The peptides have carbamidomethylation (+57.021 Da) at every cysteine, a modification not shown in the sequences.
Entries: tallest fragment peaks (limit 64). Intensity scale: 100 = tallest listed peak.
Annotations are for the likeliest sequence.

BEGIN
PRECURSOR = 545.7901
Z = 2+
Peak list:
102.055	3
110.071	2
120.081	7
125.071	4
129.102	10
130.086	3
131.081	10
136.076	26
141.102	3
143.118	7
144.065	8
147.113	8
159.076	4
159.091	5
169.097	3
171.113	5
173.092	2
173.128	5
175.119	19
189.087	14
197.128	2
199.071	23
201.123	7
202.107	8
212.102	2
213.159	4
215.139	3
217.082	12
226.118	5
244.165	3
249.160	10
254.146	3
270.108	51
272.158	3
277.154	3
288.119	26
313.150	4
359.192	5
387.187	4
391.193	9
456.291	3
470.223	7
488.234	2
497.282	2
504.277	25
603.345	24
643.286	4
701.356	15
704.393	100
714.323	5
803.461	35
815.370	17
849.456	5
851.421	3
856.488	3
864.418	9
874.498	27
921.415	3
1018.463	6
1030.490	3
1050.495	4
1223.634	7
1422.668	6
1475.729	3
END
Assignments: y1 (175.119) | y3 (391.193) | y4 (504.277) | y5 (603.345) | y6 (704.393) | y7 (803.461) | y8 (874.498) | b2 (217.082) | b3 (288.119) | b4 (387.187) | b5 (488.234) | y8-H2O (856.488) | b2-H2O (199.071) | b3-H2O (270.108) | b5-H2O (470.223) | a2 (189.087) | a4 (359.192) | internal AV-CO (143.118) | internal AV (171.113) | internal TA (173.092) | internal VT-CO (173.128) | internal LT-H2O (197.128) | internal VT (201.123) | internal VL (213.159) | internal LT (215.139) | internal TAV (272.158)
Possible peptides:
* DTAVTVLTDR (0.99)
Mods: none
Chemical formula: C45H79N13O18
Calculated mass: 1089.5666 Da
Precursor mass error: -0.9 ppm
Share of listed intensity explained: 65%
Cleavages seen: 7 of 9
Neutral mass: 1089.566 Da
Residues whose order the peaks leave open: D1-T2, T8-D9

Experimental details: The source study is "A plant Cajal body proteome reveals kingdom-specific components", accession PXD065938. The biological source of the sample is Nicotiana benthamiana. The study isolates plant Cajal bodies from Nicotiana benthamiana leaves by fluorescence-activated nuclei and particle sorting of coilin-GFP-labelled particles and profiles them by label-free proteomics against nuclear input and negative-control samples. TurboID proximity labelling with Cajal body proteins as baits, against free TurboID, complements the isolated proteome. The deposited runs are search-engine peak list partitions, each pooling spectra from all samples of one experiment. Sample details: material: leaf nuclear fractions and isolated Cajal bodies; extract: fluorescence-activated sorted nuclei and particles, crosslink reversed; method: label-free, Orbitrap Exploris 480, top20 HCD; pooled peak list. The digest was prepared with trypsin. These are deconvoluted peaks, so an ion of higher charge, the precursor included, can appear at its 1+ m/z.